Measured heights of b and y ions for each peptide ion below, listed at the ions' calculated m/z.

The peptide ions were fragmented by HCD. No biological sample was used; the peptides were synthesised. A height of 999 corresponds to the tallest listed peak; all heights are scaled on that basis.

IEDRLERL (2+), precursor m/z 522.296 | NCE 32
132.102 60 y1+
243.134 20 b2+
288.203 50 y2+
417.246 50 y3+
456.749 70 b7++
465.754 999 y7++
514.262 250 b4+
530.330 150 y4+
627.346 60 b5+
756.389 110 b6+

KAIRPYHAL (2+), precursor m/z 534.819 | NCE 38
132.102 250 y1+
200.139 50 b2+
203.139 220 y2+
340.198 200 y3+
365.224 50 b6++
433.753 999 b7++
469.325 170 b4+
600.314 120 y5+
729.441 609 b6+
756.415 210 y6+
866.500 300 b7+
869.499 300 y7+
940.536 659 y8+

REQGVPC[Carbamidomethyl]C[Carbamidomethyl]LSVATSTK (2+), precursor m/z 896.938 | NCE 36
147.113 180 y1+
248.160 200 y2+
335.193 230 y3+
436.240 210 y4+
471.231 50 b4+
494.210 60 b8++
507.277 190 y5+
570.299 999 b5+
594.268 110 b10++
606.346 50 y6+
693.378 50 y7+
827.383 160 b7+
987.414 170 b8+
1100.498 60 b9+
1187.530 200 b10+
1223.576 60 y11+
1286.598 110 b11+
1357.635 110 b12+

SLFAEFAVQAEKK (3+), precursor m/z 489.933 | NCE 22
201.123 130 b2+
275.208 10 y2+
348.192 10 b3+
460.764 20 y8++
525.285 40 y9++
560.803 160 y10++
603.346 10 y5+
634.338 999 y11++
690.880 20 y12++
702.414 10 y6+
773.452 10 y7+
920.520 20 y8+
1049.563 10 y9+

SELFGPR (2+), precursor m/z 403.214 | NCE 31
175.119 80 y1+
217.082 659 b2+
272.172 50 y2+
329.193 480 y3+
330.166 50 b3+
476.262 879 y4+
589.346 999 y5+
718.388 80 y6+

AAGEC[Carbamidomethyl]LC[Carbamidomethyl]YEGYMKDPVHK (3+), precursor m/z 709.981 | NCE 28
143.081 380 b2+
147.113 120 y1+
200.103 190 b3+
284.172 250 y2+
329.146 170 b4+
362.211 20 y6++
480.293 599 y4+
489.176 40 b5+
537.774 70 y9++
595.320 80 y5+
602.295 100 y10++
683.827 230 y11++
723.415 80 y6+
763.842 779 y12++
820.384 609 y13++
854.455 80 y7+
900.399 999 y14++
964.921 180 y15++
993.431 959 y16++
1028.950 100 y17++
1074.540 160 y9+
1203.583 90 y10+
1366.646 30 y11+

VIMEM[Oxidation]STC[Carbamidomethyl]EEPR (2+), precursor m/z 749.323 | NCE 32
175.119 90 y1+
213.160 979 b2+
272.172 999 y2+
344.200 120 b3+
401.214 200 y3+
473.243 90 b4+
513.205 120 y8++
530.257 190 y4+
577.726 60 y9++
620.278 40 b5+
643.247 130 y10++
690.288 410 y5+
699.789 50 y11++
791.335 410 y6+
878.367 939 y7+
1025.403 569 y8+
1154.445 490 y9+
1285.486 599 y10+
1398.570 20 y11+

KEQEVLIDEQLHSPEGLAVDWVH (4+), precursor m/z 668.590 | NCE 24
156.077 203 y1+
255.145 51 y2+
328.164 135 y5++
363.682 102 y6++
420.224 34 y7++
441.224 85 y3+
515.246 34 b4+
556.251 491 y4+
592.632 51 b15+++
611.639 68 b16+++
614.314 119 b5+
649.334 68 b17+++
655.320 440 y5+
663.351 51 b11++
673.828 34 y12++
726.357 406 y6+
727.398 254 b6+
730.370 51 y13++
775.396 68 b13++
794.399 68 y14++
840.483 34 b7+
858.921 85 y15++
888.444 135 b15++
896.462 34 y8+
916.434 119 y16++
916.955 999 b16++
955.509 17 b8+
972.976 68 y17++
973.497 457 b17++
1009.015 288 b18++
1029.518 17 y18++

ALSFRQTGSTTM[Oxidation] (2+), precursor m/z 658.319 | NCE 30
166.053 999 y1+
185.128 210 b2+
267.101 809 y2+
272.160 60 b3+
368.149 160 y3+
455.181 50 y4+
512.202 60 y5+
575.330 80 b5+
622.801 50 y11++
703.389 90 b6+
804.436 230 b7+
861.458 270 b8+
897.409 60 y8+
948.490 320 b9+
1044.478 90 y9+
1049.537 440 b10+
1131.510 250 y10+
1150.585 410 b11+

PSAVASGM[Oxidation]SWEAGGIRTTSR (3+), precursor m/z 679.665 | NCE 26
185.092 154 b2+
256.129 230 b3+
355.198 269 b4+
426.235 115 b5+
459.759 58 y9++
513.267 38 b6+
660.836 58 y12++
734.354 38 y13++
762.865 269 y14++
806.381 615 y15++
841.899 999 y16++
891.434 288 y17++
926.952 346 y18++
970.468 307 y19++

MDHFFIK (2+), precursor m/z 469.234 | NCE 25
147.113 519 y1+
247.075 150 b2+
260.197 120 y2+
339.639 10 b5++
346.200 999 y5++
384.134 220 b3+
403.713 420 y6++
407.265 140 y3+
531.202 160 b4+
554.334 310 y4+
678.270 500 b5+
691.393 410 y5+
791.354 320 b6+
806.420 480 y6+